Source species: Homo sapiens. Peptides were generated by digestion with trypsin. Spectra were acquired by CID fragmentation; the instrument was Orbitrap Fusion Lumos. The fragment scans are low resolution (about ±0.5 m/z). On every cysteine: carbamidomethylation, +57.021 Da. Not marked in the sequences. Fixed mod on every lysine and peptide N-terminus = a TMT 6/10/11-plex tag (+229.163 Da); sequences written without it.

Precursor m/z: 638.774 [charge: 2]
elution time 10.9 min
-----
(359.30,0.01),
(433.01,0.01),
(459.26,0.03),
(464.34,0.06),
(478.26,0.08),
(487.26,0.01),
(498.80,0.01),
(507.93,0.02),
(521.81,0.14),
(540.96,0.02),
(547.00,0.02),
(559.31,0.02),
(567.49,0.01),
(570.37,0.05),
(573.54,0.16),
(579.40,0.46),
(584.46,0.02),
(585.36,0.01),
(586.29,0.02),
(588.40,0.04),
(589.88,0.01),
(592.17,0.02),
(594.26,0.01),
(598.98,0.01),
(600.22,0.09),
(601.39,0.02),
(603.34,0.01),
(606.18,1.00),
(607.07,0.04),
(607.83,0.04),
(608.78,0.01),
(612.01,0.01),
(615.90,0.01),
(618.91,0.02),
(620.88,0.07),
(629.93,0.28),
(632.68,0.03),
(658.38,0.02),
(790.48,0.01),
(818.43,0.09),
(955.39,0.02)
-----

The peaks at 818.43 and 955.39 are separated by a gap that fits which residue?
Gap 136.96: histidine (H), residue mass 137.06.

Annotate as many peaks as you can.
mz,ion
459.26,y4
658.38,b5
818.43,b6
955.39,b7
478.26,b7++
521.81,b8++
579.40,b9++
584.46,b4-NH3
629.93,p-H2O++
585.36,b4-NH3 13C

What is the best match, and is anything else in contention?
1) EQGGGCHSDT	confident

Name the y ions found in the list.
y4.

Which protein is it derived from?
Frizzled-6 (FZD6, O60353), residues 697 to 706.

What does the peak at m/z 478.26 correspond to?
m/z 478.26 is b7++: the first 7 residues (EQGGGCH), charge 2+.